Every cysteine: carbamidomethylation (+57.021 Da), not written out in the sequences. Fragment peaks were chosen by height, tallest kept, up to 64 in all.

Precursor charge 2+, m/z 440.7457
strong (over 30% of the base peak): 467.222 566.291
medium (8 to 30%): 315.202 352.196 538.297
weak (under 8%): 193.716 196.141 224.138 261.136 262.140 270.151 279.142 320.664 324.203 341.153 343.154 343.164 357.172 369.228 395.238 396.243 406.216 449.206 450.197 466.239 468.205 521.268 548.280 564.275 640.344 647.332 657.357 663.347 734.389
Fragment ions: y(3)+ at 315.202 | b(4)-H2O+ at 449.206 | b(4)-NH3+ at 450.197 | b(4)+ at 467.222 | a(5)+ at 538.297 | b(5)-H2O+ at 548.280 | b(5)+ at 566.291 | b(6)+ at 663.347 | b(7)+ at 734.389
First choice: [-17.0265]-QLQNVPAK
Est. probability: 0.60
Other candidates: something else, 0.40
Observed mass: 879.477 Da

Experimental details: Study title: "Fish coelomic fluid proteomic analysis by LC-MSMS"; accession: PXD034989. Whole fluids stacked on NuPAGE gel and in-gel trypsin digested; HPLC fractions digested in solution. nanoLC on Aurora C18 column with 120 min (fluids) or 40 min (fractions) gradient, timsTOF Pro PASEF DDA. Digestion was done with trypsin. Which instrument? timsTOF Pro.